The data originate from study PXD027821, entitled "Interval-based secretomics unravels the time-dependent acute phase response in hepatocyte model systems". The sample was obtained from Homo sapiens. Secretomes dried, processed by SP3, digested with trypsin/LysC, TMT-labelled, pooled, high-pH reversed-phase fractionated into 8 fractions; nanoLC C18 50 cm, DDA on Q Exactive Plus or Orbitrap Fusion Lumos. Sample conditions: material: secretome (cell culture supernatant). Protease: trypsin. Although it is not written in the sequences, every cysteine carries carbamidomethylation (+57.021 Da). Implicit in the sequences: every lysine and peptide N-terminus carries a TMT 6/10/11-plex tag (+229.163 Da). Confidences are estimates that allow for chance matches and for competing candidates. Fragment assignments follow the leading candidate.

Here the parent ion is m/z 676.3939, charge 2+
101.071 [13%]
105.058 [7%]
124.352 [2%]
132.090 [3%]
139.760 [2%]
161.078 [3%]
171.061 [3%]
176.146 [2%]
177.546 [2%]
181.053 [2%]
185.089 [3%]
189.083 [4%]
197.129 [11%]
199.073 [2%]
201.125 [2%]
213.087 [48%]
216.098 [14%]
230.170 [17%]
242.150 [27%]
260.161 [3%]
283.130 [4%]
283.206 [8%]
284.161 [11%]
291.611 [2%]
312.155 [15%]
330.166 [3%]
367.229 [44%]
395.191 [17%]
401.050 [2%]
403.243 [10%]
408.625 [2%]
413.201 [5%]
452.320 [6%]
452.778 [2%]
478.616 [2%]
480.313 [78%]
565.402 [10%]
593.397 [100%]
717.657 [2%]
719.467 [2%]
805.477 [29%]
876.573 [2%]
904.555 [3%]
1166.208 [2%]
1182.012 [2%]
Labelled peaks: y2 at 260.161, b1 at 367.229, b2 at 480.313, b3 at 593.397, b5 at 805.477, b5++ at 403.243, b6++ at 452.778, y2-H2O at 242.150, y3-NH3 at 330.166, a2 at 452.320, a3 at 565.402, internal VT at 201.125, internal PD at 213.087, internal SQ at 216.098, internal PDV at 312.155, internal PDVT at 413.201, immonium Q at 101.071, cleaved tag at 230.170
Peptide: HLIPDVTSQL, 0.99
Mods: only the fixed ones | Monoisotopic mass: 1350.7710 Da | Precursor mass error: +1.7 ppm | Intensity explained: 80% | Cleavages seen: 6 of 9 | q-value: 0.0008 | Protein's organism: Homo sapiens | Order taken from the database: P4-D5, T7-S8, Q9-L10